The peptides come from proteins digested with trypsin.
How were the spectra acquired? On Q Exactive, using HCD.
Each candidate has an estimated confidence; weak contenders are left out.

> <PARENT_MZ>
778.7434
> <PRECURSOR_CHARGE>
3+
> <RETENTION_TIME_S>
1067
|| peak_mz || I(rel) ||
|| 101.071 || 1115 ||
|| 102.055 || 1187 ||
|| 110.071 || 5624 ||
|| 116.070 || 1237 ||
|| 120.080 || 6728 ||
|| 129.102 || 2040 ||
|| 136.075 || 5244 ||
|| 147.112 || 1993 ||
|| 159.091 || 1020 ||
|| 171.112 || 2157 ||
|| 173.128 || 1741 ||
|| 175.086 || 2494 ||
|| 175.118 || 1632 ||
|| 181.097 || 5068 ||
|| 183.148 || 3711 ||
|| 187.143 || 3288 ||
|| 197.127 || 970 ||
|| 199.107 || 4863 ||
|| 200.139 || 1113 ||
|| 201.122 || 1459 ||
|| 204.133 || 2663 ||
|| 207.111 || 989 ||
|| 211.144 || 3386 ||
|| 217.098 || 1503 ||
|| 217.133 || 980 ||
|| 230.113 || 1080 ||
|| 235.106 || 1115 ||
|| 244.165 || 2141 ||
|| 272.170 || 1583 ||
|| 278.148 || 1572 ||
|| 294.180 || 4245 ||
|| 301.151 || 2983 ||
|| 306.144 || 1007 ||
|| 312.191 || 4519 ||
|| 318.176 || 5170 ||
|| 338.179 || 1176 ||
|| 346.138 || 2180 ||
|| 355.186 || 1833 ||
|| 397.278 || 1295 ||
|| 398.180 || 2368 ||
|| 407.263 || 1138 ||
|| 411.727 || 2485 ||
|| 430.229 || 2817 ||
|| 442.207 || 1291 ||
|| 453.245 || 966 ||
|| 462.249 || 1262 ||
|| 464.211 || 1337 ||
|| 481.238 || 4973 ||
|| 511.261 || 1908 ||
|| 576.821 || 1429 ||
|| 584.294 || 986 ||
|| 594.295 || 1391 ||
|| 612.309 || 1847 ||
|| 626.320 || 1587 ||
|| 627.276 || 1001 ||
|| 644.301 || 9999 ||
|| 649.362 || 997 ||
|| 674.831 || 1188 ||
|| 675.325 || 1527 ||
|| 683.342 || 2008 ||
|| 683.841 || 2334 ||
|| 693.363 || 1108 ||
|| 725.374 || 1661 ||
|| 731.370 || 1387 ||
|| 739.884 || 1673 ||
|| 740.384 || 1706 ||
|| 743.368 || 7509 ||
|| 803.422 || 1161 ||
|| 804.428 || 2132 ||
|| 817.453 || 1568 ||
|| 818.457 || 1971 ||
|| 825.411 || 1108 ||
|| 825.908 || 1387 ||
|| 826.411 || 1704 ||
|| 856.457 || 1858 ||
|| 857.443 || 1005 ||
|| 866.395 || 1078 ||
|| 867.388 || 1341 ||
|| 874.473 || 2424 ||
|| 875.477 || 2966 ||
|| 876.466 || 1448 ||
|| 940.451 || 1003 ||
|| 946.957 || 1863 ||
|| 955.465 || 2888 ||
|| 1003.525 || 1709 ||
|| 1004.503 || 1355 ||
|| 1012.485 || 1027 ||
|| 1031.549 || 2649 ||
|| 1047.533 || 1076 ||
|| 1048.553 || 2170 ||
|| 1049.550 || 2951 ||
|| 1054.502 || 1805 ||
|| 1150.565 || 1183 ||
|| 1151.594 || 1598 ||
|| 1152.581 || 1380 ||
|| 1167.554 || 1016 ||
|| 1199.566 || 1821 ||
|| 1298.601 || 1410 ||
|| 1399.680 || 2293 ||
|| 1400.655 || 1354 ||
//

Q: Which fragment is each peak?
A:
147.112 → y1
204.133 → y2
318.176 → y3
481.238 → y4
644.301 → y5
743.368 → y6
856.457 → y7
1199.566 → y10
1399.680 → y12
825.411 → y14++
955.465 → y16++
211.144 → b2
312.191 → b3
411.727 → b7++
739.884 → b13++
129.102 → y1-H2O
301.151 → y3-NH3
464.211 → y4-NH3
627.276 → y5-NH3
946.957 → y16-NH3++
294.180 → b3-H2O
407.263 → b4-H2O
804.428 → b7-H2O
731.370 → b13-NH3++
183.148 → a2
398.180 → PYH internal
511.261 → IPYH internal
612.309 → PYHLT internal
110.071 → imm H
136.075 → imm Y
740.384 → b13++ isotope
825.908 → y14++ isotope
826.411 → y14++ 2nd isotope

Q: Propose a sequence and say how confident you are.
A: IPTIPYHLTVDNNLVYYNGK, 99%

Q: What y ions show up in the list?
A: y1, y2, y3, y4, y5, y6, y7, y10, y12, y14 and y16.

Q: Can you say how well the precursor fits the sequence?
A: Referenced to the computed m/z of 778.7425, the error is +1.2 ppm.